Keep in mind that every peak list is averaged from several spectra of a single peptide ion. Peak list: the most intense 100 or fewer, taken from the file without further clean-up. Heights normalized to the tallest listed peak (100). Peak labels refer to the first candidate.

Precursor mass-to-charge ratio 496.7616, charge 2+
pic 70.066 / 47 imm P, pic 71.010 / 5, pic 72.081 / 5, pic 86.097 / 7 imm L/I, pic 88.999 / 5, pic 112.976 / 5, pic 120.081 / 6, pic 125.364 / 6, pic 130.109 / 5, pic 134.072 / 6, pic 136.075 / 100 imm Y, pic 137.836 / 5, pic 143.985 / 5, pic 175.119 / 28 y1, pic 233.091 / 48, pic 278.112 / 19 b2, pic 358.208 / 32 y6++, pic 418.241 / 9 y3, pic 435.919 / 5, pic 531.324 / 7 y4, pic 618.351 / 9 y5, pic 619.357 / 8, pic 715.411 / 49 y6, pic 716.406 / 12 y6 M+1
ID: YNPSLKDR
Conf.: 0.99
Close rivals: n/a
Modified residues: none
Calculated mass: 991.5087 Da
Backbone bonds with an ion: 5 of 7
Residues the ladder does not order: Y1-N2, K6-D7

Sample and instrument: Spectra were acquired by HCD fragmentation.